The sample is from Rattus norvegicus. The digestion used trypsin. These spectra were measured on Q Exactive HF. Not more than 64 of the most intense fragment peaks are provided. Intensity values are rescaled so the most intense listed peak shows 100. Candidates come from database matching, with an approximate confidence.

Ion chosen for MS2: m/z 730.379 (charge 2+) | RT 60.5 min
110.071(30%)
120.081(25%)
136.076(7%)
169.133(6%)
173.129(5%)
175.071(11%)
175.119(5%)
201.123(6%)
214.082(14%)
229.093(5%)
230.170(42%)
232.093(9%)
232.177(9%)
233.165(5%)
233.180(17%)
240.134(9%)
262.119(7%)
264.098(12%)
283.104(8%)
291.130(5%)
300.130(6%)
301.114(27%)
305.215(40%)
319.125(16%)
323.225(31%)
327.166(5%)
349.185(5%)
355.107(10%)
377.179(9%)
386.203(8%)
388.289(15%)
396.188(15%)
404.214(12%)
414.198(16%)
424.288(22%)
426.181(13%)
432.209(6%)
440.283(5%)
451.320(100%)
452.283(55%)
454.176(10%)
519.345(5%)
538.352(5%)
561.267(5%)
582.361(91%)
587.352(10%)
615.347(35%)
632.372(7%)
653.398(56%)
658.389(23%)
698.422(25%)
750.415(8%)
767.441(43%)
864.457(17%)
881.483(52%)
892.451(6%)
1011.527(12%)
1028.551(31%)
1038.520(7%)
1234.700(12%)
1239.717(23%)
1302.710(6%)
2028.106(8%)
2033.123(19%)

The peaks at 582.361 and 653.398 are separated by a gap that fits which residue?
The difference is 71.037, which corresponds to alanine (A), residue mass 71.037.

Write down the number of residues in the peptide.
11 residues in total.

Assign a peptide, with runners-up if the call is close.
SSGSLFNNAMK(tmtpro) (99%)

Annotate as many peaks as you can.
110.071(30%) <none>
120.081(25%) <immonium F>
136.076(7%) <none>
169.133(6%) <none>
173.129(5%) <int(SL-CO)>
175.071(11%) <b2>
175.119(5%) <none>
201.123(6%) <int(SL)>
214.082(14%) <b3-H2O>
229.093(5%) <int(NN)>
230.170(42%) <none>
232.093(9%) <b3>
232.177(9%) <none>
233.165(5%) <none>
233.180(17%) <none>
240.134(9%) <none>
262.119(7%) <int(FN)>
264.098(12%) <none>
283.104(8%) <none>
291.130(5%) <a4>
300.130(6%) <int(NNA)>
301.114(27%) <b4-H2O>
305.215(40%) <whole tag>
319.125(16%) <b4>
323.225(31%) <none>
327.166(5%) <none>
349.185(5%) <none>
355.107(10%) <none>
377.179(9%) <none>
386.203(8%) <none>
388.289(15%) <none>
396.188(15%) <none>
404.214(12%) <a5>
414.198(16%) <b5-H2O>
424.288(22%) <none>
426.181(13%) <none>
432.209(6%) <b5>
440.283(5%) <none>
451.320(100%) <y1>
452.283(55%) <none>
454.176(10%) <none>
519.345(5%) <none>
538.352(5%) <none>
561.267(5%) <b6-H2O>
582.361(91%) <y2>
587.352(10%) <none>
615.347(35%) <none>
632.372(7%) <none>
653.398(56%) <y3>
658.389(23%) <none>
698.422(25%) <none>
750.415(8%) <y4-NH3>
767.441(43%) <y4>
864.457(17%) <y5-NH3>
881.483(52%) <y5>
892.451(6%) <none>
1011.527(12%) <y6-NH3>
1028.551(31%) <y6>
1038.520(7%) <none>
1234.700(12%) <none>
1239.717(23%) <none>
1302.710(6%) <none>
2028.106(8%) <none>
2033.123(19%) <none>

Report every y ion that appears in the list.
y1, y2, y3, y4, y5 and y6.

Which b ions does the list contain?
b2, b3, b4 and b5.

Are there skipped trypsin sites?
It has none.